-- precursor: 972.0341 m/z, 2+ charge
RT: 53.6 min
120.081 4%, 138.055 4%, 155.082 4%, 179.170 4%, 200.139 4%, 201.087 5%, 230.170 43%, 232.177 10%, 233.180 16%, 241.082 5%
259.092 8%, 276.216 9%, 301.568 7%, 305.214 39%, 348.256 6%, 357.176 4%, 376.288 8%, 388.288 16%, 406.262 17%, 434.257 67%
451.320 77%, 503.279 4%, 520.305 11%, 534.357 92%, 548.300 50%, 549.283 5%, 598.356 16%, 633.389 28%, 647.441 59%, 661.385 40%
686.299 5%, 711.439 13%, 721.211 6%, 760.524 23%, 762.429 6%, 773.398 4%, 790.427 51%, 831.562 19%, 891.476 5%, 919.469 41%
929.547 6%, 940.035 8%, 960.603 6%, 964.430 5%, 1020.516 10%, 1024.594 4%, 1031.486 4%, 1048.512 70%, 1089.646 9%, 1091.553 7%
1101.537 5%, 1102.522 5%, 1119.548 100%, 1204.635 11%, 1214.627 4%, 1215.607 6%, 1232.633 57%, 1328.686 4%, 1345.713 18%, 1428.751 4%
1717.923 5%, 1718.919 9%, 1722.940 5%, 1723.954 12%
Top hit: (+304.21)-ENLEEEAIIM(+15.99)K(+304.21) - secure, 99%
Molecular formula: C72[13C]14H145N15[15N]4O28S; Precursor error: -2.1 ppm; Explained intensity: 84%; Bonds covered: 10 of 10; Precursor neutral mass: 1942.054 Da; Stretches of unproven order: none
Ion assignments:
  1119.55 b7+
  534.36 y2-CH4SO+
  451.32 y1+
  1048.51 b6+
  434.26 b1+
  647.44 y3-CH4SO+
  1232.63 b8+
  790.43 b4+
  548.30 b2+
  919.47 b5+
  661.39 b3+
  305.21 tag ion
  633.39 a3+
  760.52 y4-CH4SO+
  831.56 y5-CH4SO+
  1345.71 b9+
  406.26 a1+
  598.36 y2+
  711.44 y3+
  520.31 a2+
  1204.64 a8+
  1020.52 a6+
  1089.65 y7-CH4SO+
  940.04 prec-CH4SO++
  259.09 int EE
  1091.55 a7+
  762.43 a4+
  960.60 y6-CH4SO+
  1215.61 b8-NH3+
  891.48 a5+
  201.09 int EA
  1101.54 b7-H2O+
  241.08 int EE-H2O
  1102.52 b7-NH3+
  773.40 b4-NH3+
  1024.59 y6+
  357.18 int NLE
  1328.69 b9-NH3+
  1428.75 b10-CH4SO+
  1031.49 b6-NH3+
  1214.63 b8-H2O+

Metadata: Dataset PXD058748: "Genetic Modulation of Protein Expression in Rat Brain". This sample is of Rattus norvegicus origin. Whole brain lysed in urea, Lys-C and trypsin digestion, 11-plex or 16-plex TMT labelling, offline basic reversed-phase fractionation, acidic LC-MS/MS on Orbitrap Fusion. Protein cleavage by trypsin. Data were collected with HCD fragmentation on Orbitrap Fusion.